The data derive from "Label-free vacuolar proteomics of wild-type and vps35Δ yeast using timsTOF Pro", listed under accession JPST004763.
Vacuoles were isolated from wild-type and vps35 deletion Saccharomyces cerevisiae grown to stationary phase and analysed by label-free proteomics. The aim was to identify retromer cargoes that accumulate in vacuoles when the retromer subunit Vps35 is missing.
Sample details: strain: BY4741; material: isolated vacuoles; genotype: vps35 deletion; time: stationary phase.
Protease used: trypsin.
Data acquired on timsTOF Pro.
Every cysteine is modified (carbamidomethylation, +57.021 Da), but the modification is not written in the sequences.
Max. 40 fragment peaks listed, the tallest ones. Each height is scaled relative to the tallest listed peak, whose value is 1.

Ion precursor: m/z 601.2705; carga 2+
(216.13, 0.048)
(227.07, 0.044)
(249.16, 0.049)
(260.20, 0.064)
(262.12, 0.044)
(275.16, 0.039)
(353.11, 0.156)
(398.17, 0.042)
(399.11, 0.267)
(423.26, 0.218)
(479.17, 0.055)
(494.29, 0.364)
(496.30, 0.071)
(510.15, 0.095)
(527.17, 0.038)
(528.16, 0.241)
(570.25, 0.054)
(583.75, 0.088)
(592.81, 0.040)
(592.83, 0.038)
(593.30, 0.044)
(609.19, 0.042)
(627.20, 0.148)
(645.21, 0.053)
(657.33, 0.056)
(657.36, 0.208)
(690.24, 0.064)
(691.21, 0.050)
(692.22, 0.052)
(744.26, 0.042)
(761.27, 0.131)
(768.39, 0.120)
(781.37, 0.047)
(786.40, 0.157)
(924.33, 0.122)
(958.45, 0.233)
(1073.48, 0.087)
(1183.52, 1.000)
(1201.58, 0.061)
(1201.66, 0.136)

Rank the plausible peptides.
QDGDEYAYLK
ID confidence: 99%
Other candidates: none

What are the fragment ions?
227.07 [b(2)-NH3+], 260.20 [y(2)+], 398.17 [internal YAY], 399.11 [b(4)-NH3+], 423.26 [y(3)+], 479.17 [internal DEYA], 494.29 [y(4)+], 527.17 [b(5)-H2O+], 528.16 [b(5)-NH3+], 657.36 [y(5)+], 690.24 [b(6)-H2O+], 691.21 [b(6)-NH3+], 761.27 [b(7)-H2O+], 768.39 [y(6)-H2O+], 786.40 [y(6)+], 924.33 [b(8)-H2O+], 958.45 [y(8)+], 1073.48 [y(9)+]

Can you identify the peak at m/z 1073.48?
The peak at m/z 1073.48 is y(9)+: the last 9 residues (DGDEYAYLK), charge 1+.

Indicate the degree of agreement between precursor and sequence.
By calculation the m/z is 601.2722, which means an error of -2.9 ppm.

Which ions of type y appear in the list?
y2, y3, y4, y5, y6, y8 and y9.

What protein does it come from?
Uncharacterized protein YGR266W (YGR266W, P53326), residues 322 to 331.